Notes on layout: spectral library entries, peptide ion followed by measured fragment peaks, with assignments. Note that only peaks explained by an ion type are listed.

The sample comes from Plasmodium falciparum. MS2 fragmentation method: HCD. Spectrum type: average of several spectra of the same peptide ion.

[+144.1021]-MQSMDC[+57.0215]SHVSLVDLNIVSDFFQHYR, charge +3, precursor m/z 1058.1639
110.071 69 immonium H
136.076 17 immonium Y
145.108 28 intact tag
175.119 47 y1
201.124 16 internal SL
228.134 14 internal LN
347.135 41 internal QSM
404.211 16 b2
475.241 15 y3
552.213 29 b8-H2O 2+
561.219 81 b8 2+
610.754 50 b9 2+
645.264 60 b10-H2O 2+
654.269 84 b10 2+
701.808 47 b11-H2O 2+
710.808 30 b11 2+
737.312 29 b5
750.373 15 y5
760.345 16 b12 2+
760.851 19 b12 2+ isotope
817.859 100 b13 2+
874.398 14 b14 2+
897.440 41 y6
931.424 47 b15 2+
984.370 20 b7
1099.498 48 y8
1198.561 49 y9
1311.651 18 y10
Posterior probability: 99%

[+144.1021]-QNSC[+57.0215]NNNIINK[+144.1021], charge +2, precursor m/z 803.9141
145.108 44 intact tag
184.072 21 internal NS-H2O
202.083 13 internal NS
229.092 27 internal NN
245.174 8 a1
273.168 27 b1
291.216 100 y1
387.213 12 b2
388.233 16 y2-NH3
405.260 77 y2
456.236 10 b3-H2O
518.344 41 y3
631.428 12 y4
745.472 7 y5
748.316 11 b5
794.910 12 p-H2O 2+
795.406 53 p-NH3 2+
862.364 11 b6
959.378 12 b7-NH3
976.405 34 b7
1061.494 10 a8
1072.459 11 b8-NH3
1089.490 20 b8
1133.588 8 y8
1185.551 8 b9-NH3
1202.580 10 b9
1220.620 8 y9
1334.661 10 y10
Posterior probability: 99%

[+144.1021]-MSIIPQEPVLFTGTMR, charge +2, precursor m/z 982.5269
145.109 38 intact tag
158.092 7 y1-NH3
248.155 8 a1
276.150 21 b1
345.171 29 b2-H2O
355.162 12 internal PQE
363.182 41 b2
448.271 100 a3
458.255 75 b3-H2O
464.229 7 y4
476.266 90 b3
561.356 31 a4
565.275 9 y5
589.350 76 b4
712.346 8 y6
825.429 7 y7
1021.552 27 y9
1375.699 19 y12
Posterior probability: 99%

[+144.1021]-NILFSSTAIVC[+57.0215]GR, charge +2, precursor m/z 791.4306
133.044 7 immonium C(cam)
145.109 51 intact tag
158.093 7 y1-NH3
175.120 28 y1
231.158 10 a1
232.141 10 y2
259.154 100 b1
344.244 28 a2
372.239 94 b2
375.146 12 y3-NH3
392.173 10 y3
457.329 19 a3
485.323 59 b3
491.242 11 y4
604.330 7 y5
632.393 15 b4
675.361 10 y6
776.414 13 y7
863.444 25 y8
950.477 72 y9
1097.546 88 y10
1210.630 49 y11
1323.717 20 y12
Posterior probability: 99%

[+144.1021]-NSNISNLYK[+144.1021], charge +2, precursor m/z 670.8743
145.109 21 intact tag
259.152 10 b1
291.215 100 y1
442.216 13 b3-H2O
454.277 83 y2
460.227 52 b3
545.316 23 a4
567.362 32 y3
573.311 45 b4
642.334 18 b5-H2O
662.361 55 p-NH3 2+
681.406 23 y4
768.437 45 y5
774.385 22 b6
887.469 16 b7
Posterior probability: 99%